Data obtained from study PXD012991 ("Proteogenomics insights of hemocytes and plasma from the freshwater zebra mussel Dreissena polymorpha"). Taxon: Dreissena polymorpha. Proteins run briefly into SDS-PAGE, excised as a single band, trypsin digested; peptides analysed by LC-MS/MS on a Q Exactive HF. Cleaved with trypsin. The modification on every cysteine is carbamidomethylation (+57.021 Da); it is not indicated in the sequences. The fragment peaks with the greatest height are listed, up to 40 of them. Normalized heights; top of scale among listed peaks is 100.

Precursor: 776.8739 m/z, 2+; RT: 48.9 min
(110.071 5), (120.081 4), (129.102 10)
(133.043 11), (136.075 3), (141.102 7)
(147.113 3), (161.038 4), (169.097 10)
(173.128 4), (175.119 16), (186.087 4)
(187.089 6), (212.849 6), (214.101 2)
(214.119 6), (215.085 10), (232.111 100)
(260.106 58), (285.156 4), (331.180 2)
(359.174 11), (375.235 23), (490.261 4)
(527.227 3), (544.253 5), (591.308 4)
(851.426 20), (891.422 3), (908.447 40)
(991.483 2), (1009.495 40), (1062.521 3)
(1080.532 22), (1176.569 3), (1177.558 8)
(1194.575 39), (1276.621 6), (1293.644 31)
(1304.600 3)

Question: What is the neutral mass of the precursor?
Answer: 1551.733 Da, the result of (m/z minus 1.00728) times 2.

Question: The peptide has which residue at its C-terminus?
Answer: Arginine, written R.

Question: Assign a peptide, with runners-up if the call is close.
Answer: CVVNATGPYTDSIR
How sure: secure

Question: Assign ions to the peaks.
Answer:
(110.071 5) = none, (120.081 4) = none, (129.102 10) = none
(133.043 11) = a1+, (136.075 3) = Imm-Y, (141.102 7) = none
(147.113 3) = none, (161.038 4) = none, (169.097 10) = none
(173.128 4) = none, (175.119 16) = y1+, (186.087 4) = internal NA
(187.089 6) = none, (212.849 6) = none, (214.101 2) = none
(214.119 6) = internal VN, (215.085 10) = none, (232.111 100) = a2+
(260.106 58) = b2+, (285.156 4) = internal VNA, (331.180 2) = a3+
(359.174 11) = b3+, (375.235 23) = y3+, (490.261 4) = y4+
(527.227 3) = b5-NH3+, (544.253 5) = b5+, (591.308 4) = y5+
(851.426 20) = y7+, (891.422 3) = y8-NH3+, (908.447 40) = y8+
(991.483 2) = y9-H2O+, (1009.495 40) = y9+, (1062.521 3) = y10-H2O+
(1080.532 22) = y10+, (1176.569 3) = y11-H2O+, (1177.558 8) = y11-NH3+
(1194.575 39) = y11+, (1276.621 6) = y12-NH3+, (1293.644 31) = y12+
(1304.600 3) = none

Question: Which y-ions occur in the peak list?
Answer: y1, y3, y4, y5, y7, y8, y9, y10, y11 and y12.